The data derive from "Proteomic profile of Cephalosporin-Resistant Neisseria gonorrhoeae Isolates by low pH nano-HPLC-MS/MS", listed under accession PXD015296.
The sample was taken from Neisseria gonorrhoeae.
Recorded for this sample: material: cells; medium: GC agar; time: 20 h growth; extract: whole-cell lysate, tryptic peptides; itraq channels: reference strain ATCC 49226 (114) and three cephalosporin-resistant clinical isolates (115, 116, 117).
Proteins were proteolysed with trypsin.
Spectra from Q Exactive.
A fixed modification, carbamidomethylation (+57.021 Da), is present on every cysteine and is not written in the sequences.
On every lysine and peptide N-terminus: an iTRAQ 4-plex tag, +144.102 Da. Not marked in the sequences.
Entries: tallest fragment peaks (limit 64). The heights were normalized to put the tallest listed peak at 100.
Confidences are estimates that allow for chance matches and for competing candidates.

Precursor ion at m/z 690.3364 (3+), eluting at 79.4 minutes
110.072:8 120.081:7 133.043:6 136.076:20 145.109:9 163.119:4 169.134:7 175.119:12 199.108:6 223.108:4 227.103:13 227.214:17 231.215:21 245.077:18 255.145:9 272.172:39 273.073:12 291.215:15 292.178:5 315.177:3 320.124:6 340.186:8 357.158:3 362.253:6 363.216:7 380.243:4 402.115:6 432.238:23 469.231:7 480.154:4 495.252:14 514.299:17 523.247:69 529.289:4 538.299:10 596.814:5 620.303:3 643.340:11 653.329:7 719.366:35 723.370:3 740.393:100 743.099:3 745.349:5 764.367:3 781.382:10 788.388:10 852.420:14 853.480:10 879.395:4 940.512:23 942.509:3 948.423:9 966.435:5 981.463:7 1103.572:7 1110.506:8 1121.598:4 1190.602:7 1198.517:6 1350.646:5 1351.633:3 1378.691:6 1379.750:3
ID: FACPVCSYSLPELEPR
Confidence: near certain, 99%
Could also be: none close
Molecular formula: C89[13C]3H141N22[15N]O27S2
Monoisotopic mass: 2067.9880 Da
Share of listed intensity explained: 65%
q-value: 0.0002
Precursor neutral mass: 2067.987 Da
Order not shown by the fragments: L13-E14
Fragment annotation: y1 175.119, y2 272.172, y4 514.299, y5 643.340, y6 740.393, y7 853.480, y8 940.512, y9 1103.572, y10 1190.602, y11 1350.646, b1 292.178, b2 363.216, b3 523.247, b4 620.303, b5 719.366, b6 879.395, b7 966.435, y2-NH3 255.145, y6-NH3 723.370, b7-H2O 948.423, b9-H2O 1198.517, a3 495.252, internal-PE-CO 199.108, internal-PE 227.103, internal-LPE 340.186, internal-CPV 357.158, internal-PELE 469.231, imm. F 120.081, imm. C(cam) 133.043, imm. Y 136.076, intact tag 145.109